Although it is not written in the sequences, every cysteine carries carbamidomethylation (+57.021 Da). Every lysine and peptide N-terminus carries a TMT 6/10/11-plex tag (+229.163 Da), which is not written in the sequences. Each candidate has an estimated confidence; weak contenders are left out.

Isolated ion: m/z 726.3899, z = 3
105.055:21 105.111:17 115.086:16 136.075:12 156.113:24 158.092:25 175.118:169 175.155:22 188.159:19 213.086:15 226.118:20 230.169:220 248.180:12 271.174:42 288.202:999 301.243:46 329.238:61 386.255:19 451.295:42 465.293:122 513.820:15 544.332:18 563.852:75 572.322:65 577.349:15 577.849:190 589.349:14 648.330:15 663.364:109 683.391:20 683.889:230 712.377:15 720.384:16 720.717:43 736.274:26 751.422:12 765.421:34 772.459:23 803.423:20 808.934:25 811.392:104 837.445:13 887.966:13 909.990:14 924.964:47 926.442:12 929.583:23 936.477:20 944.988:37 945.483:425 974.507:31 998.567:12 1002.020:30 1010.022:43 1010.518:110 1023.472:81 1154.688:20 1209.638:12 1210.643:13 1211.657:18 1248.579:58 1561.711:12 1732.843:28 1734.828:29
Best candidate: VGGEKPQPDYSGTDIR
Estimated confidence: 99%
Elemental formula: C89[13C]8H155N23[15N]2O31; Matched intensity: 79%; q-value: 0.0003; Organism: Qipengyuania flava; Measured neutral mass: 2176.148 Da
Labelled peaks:
288.202 y2
945.483 b14++
683.889 b9++
230.169 whole tag
577.849 b7++
175.118 y1
465.293 b5++
811.392 y7
1023.472 y9
572.322 b4
329.238 b1
1248.579 y11
924.964 y15++
301.243 a1
720.717 p-NH3+++
271.174 y2-NH3
765.421 b10++
1002.020 b15++
808.934 b11++
158.092 y1-NH3
929.583 b5
803.423 y12++
1154.688 b7
936.477 b14-H2O++
226.118 int PQ
386.255 b2
544.332 a4
720.384 p-H2O+++
213.086 int PD
513.820 b6++
648.330 y6
887.966 b13++
837.445 b12++
136.075 Imm-Y

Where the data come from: Derived from Qipengyuania flava. Digestion enzyme: trypsin. MS/MS on Q Exactive Plus, fragmentation by HCD.